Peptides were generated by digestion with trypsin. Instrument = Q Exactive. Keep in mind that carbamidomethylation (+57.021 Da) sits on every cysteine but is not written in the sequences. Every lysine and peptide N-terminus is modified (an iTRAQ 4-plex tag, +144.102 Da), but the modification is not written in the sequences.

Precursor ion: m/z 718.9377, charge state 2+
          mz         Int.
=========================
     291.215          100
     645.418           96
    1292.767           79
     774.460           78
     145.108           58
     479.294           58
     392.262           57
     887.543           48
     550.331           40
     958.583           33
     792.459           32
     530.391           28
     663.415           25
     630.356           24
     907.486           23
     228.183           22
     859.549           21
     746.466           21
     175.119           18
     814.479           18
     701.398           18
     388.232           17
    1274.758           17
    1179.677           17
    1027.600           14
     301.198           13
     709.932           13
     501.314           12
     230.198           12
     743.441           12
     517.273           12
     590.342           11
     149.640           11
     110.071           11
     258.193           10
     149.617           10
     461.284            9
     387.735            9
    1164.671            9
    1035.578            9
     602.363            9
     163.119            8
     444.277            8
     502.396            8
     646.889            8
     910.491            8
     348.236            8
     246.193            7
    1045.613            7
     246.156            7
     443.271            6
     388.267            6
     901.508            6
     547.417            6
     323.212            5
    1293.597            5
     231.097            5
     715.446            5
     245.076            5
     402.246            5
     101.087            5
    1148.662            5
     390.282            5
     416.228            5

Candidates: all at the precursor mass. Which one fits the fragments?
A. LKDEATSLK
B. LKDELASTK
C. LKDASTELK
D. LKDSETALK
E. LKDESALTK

Result: B, LKDELASTK.

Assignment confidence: almost certain
Peak annotations:
145.108	intact tag
230.198	a1
245.076	internal DE
258.193	b1
291.215	y1
387.735	b4^2
388.232	internal KD
392.262	y2
444.277	b5^2
461.284	y3-H2O
479.294	y3
502.396	a2
517.273	internal KDE
530.391	b2
550.331	y4
590.342	y8^2
630.356	internal KDEL
645.418	b3
663.415	y5
709.932	prec-H2O^2
746.466	a4
774.460	b4
792.459	y6
859.549	a5
887.543	b5
907.486	y7
958.583	b6
1027.600	b7-H2O
1045.613	b7
1179.677	y8